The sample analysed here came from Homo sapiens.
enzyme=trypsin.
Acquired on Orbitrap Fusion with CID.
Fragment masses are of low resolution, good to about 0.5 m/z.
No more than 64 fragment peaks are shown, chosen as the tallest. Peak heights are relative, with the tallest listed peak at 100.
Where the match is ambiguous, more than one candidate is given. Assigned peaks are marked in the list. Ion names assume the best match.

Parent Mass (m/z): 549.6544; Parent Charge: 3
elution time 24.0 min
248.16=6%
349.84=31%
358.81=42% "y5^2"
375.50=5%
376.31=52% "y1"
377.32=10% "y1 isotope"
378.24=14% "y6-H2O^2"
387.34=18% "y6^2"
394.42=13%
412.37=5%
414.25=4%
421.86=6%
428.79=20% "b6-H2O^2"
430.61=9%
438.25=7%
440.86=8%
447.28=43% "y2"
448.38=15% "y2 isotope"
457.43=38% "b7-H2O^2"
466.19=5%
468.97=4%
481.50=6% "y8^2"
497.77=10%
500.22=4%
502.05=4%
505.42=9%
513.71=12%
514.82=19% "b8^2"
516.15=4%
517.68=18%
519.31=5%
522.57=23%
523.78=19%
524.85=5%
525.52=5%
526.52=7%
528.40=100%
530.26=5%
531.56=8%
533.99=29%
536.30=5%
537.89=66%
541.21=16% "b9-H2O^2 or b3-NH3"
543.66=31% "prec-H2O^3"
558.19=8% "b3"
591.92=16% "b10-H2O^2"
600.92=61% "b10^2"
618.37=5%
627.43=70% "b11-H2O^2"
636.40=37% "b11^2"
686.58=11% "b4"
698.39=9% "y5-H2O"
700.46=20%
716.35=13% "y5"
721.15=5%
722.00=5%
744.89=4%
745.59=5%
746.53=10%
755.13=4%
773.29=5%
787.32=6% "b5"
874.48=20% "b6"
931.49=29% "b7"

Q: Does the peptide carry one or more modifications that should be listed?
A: Yes, the peptide is modified: a TMT 6/10/11-plex tag on the N-terminus and a TMT 6/10/11-plex tag on K12.

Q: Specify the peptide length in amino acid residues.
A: 12 residues.

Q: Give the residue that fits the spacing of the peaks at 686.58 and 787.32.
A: gap=100.74; residue=threonine (T); residue mass=101.05

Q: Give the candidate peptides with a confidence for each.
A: (tmt)-SLQQTSGPATAK(tmt) (very strong)

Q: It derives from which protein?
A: Microtubule-associated protein 2 (MAP2, P11137), residues 352 to 363.

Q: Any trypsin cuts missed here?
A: There are none.

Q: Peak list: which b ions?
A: b3, b4, b5, b6, b7, b8, b10 and b11.